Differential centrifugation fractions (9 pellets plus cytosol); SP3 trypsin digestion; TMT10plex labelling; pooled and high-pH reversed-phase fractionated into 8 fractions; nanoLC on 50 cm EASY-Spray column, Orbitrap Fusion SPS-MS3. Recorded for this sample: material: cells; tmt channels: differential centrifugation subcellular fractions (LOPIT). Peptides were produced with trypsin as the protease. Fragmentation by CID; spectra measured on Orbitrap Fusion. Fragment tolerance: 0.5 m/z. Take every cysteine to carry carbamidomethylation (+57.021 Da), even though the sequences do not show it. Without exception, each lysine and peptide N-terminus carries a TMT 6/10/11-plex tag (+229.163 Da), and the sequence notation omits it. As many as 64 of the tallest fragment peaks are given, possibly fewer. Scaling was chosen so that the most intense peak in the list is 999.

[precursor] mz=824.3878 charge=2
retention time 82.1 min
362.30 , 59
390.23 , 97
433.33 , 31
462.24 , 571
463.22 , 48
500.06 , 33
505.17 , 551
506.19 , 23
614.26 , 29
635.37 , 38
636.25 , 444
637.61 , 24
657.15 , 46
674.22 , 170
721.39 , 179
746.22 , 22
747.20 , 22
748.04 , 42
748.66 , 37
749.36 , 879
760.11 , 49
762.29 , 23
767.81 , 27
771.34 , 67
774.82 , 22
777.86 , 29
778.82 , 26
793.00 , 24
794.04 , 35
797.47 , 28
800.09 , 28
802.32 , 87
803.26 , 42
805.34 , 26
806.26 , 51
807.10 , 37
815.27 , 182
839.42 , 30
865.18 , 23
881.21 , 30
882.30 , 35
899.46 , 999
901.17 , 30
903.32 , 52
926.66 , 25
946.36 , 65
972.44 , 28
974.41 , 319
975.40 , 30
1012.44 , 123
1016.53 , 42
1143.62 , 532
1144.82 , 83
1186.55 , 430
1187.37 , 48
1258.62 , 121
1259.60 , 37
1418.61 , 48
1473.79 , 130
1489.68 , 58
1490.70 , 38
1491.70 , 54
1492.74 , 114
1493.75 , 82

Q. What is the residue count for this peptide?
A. It has 13 residues.

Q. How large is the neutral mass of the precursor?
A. Computed: 1646.761 Da. Method: (m/z − 1.00728) × 2.

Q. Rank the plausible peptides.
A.
* CDMLPGAPDSAER (99%)

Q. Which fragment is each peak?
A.
  362.30 a1
  390.23 b1
  462.24 y4
  463.22 y4 13C
  505.17 b2
  506.19 b2 13C
  636.25 b3
  674.22 y6
  721.39 a4
  749.36 b4
  802.32 y8
  803.26 y8 13C
  815.27 precursor-H2O^2+
  899.46 y9
  903.32 b6
  974.41 b7
  975.40 b7 13C
  1012.44 y10
  1143.62 y11
  1144.82 y11 13C
  1186.55 b9
  1187.37 b9 13C
  1258.62 y12
  1259.60 y12 13C
  1473.79 b12

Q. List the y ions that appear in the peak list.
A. y4, y6, y8, y9, y10, y11 and y12.

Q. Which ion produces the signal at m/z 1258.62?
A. The identity of the m/z 1258.62 peak is y12: the last 12 residues (DMLPGAPDSAER), charge 1+.

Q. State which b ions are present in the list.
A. b1, b2, b3, b4, b6, b7, b9 and b12.